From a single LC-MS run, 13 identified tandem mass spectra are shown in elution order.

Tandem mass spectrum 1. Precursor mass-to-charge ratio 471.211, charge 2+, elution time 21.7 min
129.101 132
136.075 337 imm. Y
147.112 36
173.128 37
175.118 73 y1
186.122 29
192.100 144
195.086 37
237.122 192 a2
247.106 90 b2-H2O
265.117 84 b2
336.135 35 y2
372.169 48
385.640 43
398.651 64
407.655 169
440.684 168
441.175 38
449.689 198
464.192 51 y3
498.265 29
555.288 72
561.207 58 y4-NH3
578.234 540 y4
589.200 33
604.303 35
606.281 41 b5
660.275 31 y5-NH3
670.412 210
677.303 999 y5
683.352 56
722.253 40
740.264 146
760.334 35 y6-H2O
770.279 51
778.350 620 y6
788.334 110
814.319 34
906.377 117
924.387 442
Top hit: YTVNQC[+58.0055]R (fairly high, 90%)
Measured neutral mass: 940.407 Da

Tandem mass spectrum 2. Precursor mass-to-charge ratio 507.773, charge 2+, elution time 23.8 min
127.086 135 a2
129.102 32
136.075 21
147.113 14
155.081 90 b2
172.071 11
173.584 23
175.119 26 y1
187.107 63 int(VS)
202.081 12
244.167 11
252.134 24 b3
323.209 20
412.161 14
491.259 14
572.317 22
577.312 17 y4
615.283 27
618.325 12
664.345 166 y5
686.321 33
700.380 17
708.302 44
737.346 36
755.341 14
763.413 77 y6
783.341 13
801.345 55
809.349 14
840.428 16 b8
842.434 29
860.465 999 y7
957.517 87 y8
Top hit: GPPVSC[+58.0055]IKR (fairly high, 90%)
Measured neutral mass: 1013.531 Da

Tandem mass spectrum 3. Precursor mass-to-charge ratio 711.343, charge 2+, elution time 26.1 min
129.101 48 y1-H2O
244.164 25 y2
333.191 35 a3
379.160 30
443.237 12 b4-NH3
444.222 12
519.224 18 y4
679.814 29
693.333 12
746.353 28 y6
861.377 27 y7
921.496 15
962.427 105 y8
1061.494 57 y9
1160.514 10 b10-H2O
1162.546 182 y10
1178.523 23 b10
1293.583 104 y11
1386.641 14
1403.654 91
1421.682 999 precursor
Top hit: KMTVTDQVNC[+58.0055]PK (fairly high, 90%)
Measured neutral mass: 1420.671 Da

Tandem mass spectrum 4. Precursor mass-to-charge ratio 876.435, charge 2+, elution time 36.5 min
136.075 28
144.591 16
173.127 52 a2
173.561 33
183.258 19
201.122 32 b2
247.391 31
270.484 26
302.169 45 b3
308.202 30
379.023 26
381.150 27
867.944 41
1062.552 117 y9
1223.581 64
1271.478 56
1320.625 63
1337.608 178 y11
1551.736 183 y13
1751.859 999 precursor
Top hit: TVTINC[+58.0055]PFKTENAQK (fairly high, 90%)
Measured neutral mass: 1750.855 Da

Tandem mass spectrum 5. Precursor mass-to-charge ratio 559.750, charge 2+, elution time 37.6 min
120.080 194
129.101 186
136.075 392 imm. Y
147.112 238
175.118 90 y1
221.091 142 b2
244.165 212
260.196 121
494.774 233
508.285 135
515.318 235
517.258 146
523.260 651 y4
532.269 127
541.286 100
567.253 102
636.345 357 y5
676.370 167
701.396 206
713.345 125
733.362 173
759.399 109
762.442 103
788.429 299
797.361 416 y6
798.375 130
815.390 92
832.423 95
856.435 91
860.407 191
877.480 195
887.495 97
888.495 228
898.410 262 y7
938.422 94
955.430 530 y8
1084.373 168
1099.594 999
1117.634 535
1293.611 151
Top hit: YGTC[+58.0055]IYQGR (fairly high, 90%)
Measured neutral mass: 1117.485 Da
Likely co-fragmented peptide: QTVSWAVTPK (2+, m/z 558.81): y1 (147.112) | y2 (244.165) | y5 (515.318) | y6 (701.396) | y7 (788.429) | y8 (887.495)

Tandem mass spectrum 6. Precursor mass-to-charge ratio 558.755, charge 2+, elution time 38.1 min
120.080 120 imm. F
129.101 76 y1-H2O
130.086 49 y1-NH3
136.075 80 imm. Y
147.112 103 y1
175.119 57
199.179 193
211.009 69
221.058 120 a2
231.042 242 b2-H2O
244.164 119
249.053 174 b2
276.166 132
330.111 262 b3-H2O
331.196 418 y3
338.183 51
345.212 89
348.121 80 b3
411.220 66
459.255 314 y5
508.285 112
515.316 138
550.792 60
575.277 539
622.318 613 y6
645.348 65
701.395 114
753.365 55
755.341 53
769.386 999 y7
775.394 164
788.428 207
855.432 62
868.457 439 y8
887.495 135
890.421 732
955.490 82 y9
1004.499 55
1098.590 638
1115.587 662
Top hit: C[+58.0055]SVFYGAPSK (fairly high, 90%)
Measured neutral mass: 1115.495 Da
Likely co-fragmented peptide: QTVSWAVTPK (2+, m/z 558.81): y2 (244.164) | y3 (345.212) | y5 (515.316) | y6 (701.395) | y7 (788.428) | y8 (887.495)

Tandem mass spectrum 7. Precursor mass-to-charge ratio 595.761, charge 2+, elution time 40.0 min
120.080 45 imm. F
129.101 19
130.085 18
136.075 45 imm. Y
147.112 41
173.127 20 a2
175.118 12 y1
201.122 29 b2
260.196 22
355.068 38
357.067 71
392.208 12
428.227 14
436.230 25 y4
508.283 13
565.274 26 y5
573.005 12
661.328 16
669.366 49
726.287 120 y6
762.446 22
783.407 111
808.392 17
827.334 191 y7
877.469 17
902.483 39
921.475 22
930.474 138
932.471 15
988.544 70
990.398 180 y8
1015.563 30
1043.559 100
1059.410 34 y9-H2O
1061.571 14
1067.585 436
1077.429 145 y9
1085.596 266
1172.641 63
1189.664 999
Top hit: LSYTC[+58.0055]EGGFR (fairly high, 90%)
Measured neutral mass: 1189.507 Da

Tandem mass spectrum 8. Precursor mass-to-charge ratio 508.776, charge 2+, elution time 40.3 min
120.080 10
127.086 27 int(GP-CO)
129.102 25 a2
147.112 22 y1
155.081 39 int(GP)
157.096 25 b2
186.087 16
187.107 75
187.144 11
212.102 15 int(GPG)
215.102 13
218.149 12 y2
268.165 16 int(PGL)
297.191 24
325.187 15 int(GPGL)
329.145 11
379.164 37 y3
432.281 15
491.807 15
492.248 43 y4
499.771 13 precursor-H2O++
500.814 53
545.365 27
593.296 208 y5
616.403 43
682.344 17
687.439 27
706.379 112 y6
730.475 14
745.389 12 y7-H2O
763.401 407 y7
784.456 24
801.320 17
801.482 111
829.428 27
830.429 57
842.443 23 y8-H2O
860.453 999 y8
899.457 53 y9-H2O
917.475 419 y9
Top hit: VGPGLTLC[+58.0055]AK (fairly high, 90%)
Measured neutral mass: 1015.537 Da

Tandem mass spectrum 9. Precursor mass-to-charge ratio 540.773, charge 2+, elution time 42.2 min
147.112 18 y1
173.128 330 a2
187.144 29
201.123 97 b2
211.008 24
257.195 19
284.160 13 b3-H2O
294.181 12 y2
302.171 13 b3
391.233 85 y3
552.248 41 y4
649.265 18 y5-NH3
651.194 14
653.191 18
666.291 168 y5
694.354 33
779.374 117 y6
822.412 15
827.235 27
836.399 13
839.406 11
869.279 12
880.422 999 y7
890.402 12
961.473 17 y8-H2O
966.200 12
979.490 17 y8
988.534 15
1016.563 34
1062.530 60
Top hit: TVTINC[+58.0055]PFK (fairly high, 90%)
Measured neutral mass: 1079.531 Da

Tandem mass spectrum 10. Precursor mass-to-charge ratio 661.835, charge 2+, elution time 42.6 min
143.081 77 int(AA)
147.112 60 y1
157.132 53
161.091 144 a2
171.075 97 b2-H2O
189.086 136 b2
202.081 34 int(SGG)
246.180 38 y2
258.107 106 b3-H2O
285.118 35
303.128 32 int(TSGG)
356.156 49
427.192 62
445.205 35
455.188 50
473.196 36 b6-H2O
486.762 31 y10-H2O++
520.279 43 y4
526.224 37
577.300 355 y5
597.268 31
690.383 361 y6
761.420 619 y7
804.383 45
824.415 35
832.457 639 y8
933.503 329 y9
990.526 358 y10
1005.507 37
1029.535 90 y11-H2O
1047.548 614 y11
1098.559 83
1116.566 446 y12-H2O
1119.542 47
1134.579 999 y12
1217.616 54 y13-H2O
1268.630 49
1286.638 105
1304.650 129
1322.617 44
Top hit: STSGGTAALGC[+58.0055]LVK (fairly high, 90%)
Measured neutral mass: 1321.655 Da

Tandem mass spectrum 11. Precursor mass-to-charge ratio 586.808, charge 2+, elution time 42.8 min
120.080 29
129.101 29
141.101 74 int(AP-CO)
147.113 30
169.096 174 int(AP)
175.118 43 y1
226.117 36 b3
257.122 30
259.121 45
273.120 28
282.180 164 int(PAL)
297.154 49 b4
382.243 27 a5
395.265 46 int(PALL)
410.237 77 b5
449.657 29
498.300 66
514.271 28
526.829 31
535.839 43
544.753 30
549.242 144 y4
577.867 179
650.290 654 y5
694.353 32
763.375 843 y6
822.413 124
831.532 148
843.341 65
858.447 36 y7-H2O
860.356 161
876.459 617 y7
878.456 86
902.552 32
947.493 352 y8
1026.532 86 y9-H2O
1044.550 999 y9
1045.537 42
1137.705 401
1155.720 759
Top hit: GAPALLTC[+58.0055]VNR (fairly high, 90%)
Measured neutral mass: 1171.601 Da

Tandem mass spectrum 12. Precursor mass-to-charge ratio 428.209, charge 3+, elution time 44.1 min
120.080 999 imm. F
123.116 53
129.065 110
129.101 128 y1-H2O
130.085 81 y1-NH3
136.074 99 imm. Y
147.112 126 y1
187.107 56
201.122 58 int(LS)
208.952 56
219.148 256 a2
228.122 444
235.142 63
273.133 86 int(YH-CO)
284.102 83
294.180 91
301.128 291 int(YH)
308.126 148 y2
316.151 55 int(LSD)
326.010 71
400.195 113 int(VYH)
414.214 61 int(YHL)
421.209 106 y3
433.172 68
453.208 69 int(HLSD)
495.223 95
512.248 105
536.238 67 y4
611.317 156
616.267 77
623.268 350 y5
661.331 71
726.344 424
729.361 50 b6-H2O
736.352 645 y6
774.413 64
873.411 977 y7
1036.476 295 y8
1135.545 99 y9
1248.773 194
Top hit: FVYHLSDLC[+58.0055]K (fairly high, 90%)
Measured neutral mass: 1281.605 Da

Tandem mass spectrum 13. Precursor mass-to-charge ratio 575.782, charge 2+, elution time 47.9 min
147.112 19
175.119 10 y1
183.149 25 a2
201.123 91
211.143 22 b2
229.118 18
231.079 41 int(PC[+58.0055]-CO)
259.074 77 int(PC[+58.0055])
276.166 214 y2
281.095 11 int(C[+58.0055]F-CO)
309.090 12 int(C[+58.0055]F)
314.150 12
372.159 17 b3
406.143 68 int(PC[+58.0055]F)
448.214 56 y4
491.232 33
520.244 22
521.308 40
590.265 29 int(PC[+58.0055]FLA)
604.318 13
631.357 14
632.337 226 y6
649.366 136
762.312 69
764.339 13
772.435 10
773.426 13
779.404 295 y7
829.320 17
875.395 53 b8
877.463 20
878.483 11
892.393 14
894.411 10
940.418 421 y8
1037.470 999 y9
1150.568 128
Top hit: IPC[+58.0055]FLAGDTR (fairly high, 90%)
Measured neutral mass: 1149.549 Da

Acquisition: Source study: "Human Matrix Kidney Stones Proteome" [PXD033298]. organism=Homo sapiens. Sample details: material: kidney matrix stone; clinical group: nephrolithiasis; extract: guanidine HCl/EDTA protein extract, tryptic digest. The digest was prepared with trypsin. The mass spectrometer used for acquisition was Orbitrap Fusion.